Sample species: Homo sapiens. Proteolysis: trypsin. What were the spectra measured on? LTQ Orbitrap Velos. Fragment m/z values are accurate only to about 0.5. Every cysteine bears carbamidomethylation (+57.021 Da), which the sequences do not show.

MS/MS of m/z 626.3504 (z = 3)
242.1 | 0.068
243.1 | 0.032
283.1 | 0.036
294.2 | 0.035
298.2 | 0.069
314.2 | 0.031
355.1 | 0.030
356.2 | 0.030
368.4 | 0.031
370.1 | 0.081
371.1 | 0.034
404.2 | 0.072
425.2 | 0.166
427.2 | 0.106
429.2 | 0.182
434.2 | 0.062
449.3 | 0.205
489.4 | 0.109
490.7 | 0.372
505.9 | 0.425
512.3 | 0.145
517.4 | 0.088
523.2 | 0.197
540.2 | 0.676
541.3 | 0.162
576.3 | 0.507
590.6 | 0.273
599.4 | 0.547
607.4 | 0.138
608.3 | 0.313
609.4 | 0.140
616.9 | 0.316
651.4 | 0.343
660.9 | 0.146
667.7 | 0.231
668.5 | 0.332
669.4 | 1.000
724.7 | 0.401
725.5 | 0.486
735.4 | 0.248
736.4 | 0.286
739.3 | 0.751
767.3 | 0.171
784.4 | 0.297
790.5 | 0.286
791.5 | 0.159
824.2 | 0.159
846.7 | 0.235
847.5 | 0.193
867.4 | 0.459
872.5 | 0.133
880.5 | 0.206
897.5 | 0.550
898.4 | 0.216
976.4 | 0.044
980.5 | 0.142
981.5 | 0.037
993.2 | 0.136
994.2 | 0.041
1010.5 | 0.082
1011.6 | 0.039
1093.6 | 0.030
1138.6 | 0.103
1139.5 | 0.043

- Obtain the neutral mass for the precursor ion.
  The value is 1876.029 Da, the product of (m/z − 1.00728) and 3.

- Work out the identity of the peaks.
  298.2: y2 +LR(+10), 429.2: y3 +M, 576.3: y4 +F, 739.3: y5 +Y, 370.1: y5^2+, 867.4: y6 +Q, 434.2: y6^2+, 980.5: y7 +I, 490.7: y7^2+, 1093.6: y8 +I, 669.4: y10^2+ +PF, 427.2: b4, 540.2: b5 +I, 784.4: b7 +PF, 897.5: b8 +I, 449.3: b8^2+, 1010.5: b9 +I, 505.9: b9^2+, 1138.6: b10 +Q, 651.4: b11^2+ +Y, 724.7: b12^2+ +F, 790.5: b13^2+ +M, 523.2: b5-NH3, 767.3: b7-NH3, 880.5: b8-NH3, 512.3: a5, 541.3: b5 isotope, 898.4: b8 isotope, 981.5: y7 isotope, 1011.6: b9 isotope, 1139.5: b10 isotope

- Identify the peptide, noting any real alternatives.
  LANQIPFIIQYFMLR(+10) - 0.99

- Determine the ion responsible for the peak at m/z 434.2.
  The signal at m/z 434.2 is annotated y6^2+: the last 6 residues (QYFMLR), charge 2+.

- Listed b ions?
  b4, b5, b7, b8, b9, b10, b11, b12 and b13.

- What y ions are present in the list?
  y2, y3, y4, y5, y6, y7, y8 and y10.